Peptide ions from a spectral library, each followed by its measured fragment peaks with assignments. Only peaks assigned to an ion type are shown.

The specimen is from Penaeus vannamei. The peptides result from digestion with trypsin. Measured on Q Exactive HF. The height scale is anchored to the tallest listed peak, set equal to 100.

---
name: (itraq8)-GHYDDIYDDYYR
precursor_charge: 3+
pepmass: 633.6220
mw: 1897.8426
mzs: [110.071, 136.076, 175.119, 250.149, 305.210, 362.231, 389.192, 446.707, 501.243]
intensities: [100, 61, 30, 22, 36, 38, 22, 45, 19]
assignment: ["immonium H", "immonium Y", "y1", "b2++", "whole tag", "b1", "b4++", "b5++", "y3"]
ID confidence: 99%

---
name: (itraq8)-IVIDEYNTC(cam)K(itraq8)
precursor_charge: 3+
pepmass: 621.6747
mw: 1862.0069
mzs: [102.055, 133.043, 136.076, 229.118, 245.076, 305.209, 306.175, 390.300, 405.213, 418.294, 451.315, 517.363, 611.350, 630.448, 712.392, 745.475, 809.412, 826.438, 874.518]
intensities: [16, 9, 100, 13, 13, 34, 9, 9, 9, 78, 85, 58, 27, 20, 16, 35, 12, 11, 42]
assignment: ["immonium E", "immonium C(cam)", "immonium Y", "int. ID", "int. DE", "whole tag", "y2++", "a1", "y4-NH3++", "b1", "y1", "b2", "y2", "b3", "y3", "b4", "y4-NH3", "y4", "b5"]
ID confidence: 99%

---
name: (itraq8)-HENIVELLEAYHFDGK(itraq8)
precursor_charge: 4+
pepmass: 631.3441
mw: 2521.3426
mzs: [110.071, 136.076, 221.638, 286.159, 305.209, 343.180, 385.725, 399.722, 442.270, 449.255, 451.314, 454.249, 508.337, 513.778, 570.320, 571.309, 623.365, 685.356, 770.435, 907.490]
intensities: [47, 19, 21, 22, 13, 100, 40, 42, 16, 12, 29, 14, 22, 23, 11, 14, 19, 14, 25, 14]
assignment: ["immonium H", "immonium Y", "b1++", "b2++", "whole tag", "b3++", "y4++", "b4++", "b1", "b5++", "y1", "y5++", "y2", "b6++", "b7++", "b2", "y3", "b3", "y4", "y5"]
ID confidence: 99%

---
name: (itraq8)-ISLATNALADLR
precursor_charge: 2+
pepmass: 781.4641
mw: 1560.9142
mzs: [175.119, 288.202, 390.299, 418.293, 505.326, 618.412, 689.445, 873.482, 944.512, 1057.597, 1144.629, 1274.724]
intensities: [30, 100, 8, 42, 7, 6, 7, 6, 10, 6, 34, 10]
assignment: ["y1", "y2", "a1", "b1", "b2", "b3", "b4", "y8", "y9", "y10", "y11", "b10"]
ID confidence: 99%